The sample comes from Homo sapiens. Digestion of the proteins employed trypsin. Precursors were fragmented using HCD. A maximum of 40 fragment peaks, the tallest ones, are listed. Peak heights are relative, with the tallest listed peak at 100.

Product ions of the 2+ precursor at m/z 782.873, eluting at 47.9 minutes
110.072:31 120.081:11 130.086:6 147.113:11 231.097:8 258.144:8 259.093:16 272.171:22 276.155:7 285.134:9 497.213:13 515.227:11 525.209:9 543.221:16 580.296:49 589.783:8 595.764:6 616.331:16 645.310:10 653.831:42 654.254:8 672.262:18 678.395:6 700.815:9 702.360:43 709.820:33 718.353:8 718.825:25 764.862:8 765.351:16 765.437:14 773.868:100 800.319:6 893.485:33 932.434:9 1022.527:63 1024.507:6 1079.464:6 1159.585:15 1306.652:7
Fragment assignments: y1 = 147.113 | y2 = 276.155 | y5 = 678.395 | y7 = 893.485 | y8 = 1022.527 | y9 = 1159.585 | y9^2 = 580.296 | y10 = 1306.652 | y10^2 = 653.831 | y11^2 = 718.353 | b2 = 259.093 | b4 = 543.221 | b5 = 672.262 | b6 = 800.319 | b9^2 = 595.764 | b11^2 = 709.820 | y1-NH3 = 130.086 | y2-H2O = 258.144 | b4-H2O = 525.209 | b5-H2O = 654.254 | b11-H2O^2 = 700.815 | a2 = 231.097 | a4 = 515.227 | prec-H2O^2 = 773.868 | internal FH = 285.134 | immonium H = 110.072 | immonium F = 120.081
Putative peptide: EEFHEQSFRVEK
Estimated probability: 0.99
Molecular formula: C69H101N19O23; Calculated mass: 1563.7318 Da; Share of listed intensity explained: 74%; From protein: Factor VII-activating protease (HABP2, Q14520); Position in protein: 383-394; Species: Homo sapiens; Precursor neutral mass: 1563.731 Da; Stretches of unproven order: F8-R9